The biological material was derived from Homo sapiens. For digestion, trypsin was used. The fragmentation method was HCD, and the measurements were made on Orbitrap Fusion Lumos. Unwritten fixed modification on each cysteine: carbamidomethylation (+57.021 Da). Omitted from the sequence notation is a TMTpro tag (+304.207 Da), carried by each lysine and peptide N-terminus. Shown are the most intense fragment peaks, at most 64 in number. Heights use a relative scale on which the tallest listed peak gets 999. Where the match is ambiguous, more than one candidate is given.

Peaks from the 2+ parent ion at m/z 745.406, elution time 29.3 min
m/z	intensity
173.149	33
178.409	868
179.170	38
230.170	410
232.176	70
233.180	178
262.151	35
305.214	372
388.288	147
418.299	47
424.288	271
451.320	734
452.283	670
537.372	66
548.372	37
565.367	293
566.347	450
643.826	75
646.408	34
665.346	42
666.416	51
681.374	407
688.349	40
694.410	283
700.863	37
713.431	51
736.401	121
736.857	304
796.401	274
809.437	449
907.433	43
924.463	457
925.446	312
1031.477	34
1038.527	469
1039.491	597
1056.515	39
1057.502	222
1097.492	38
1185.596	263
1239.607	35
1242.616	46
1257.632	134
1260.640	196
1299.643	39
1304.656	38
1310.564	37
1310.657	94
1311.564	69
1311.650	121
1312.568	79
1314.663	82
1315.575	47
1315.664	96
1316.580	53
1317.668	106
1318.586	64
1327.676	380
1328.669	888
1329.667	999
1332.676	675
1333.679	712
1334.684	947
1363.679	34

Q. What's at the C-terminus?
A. K = lysine.

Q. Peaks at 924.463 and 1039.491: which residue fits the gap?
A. Peak-to-peak difference 115.028; matches aspartate (D), residue mass 115.027.

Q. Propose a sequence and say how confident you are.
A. FLEDDDK
P(correct): 0.99

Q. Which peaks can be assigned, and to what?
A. 305.214 whole tag | 424.288 a1 | 451.320 y1 | 452.283 b1 | 537.372 a2 | 565.367 b2 | 566.347 y2 | 666.416 a3 | 681.374 y3 | 694.410 b3 | 736.401 parent-H2O++ | 796.401 y4 | 809.437 b4 | 907.433 y5-H2O | 924.463 b5 | 925.446 y5 | 1038.527 y6 | 1039.491 b6

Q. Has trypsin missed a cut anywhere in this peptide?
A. None.

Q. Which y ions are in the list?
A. y1, y2, y3, y4, y5 and y6.

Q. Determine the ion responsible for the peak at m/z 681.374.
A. m/z 681.374 corresponds to y3, i.e. the last 3 residues (DDK), charge 1+.

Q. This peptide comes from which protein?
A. Tryptophan--tRNA ligase, cytoplasmic (WARS1, P23381), residues 406 to 412; it is shared, with other genes numbering 1.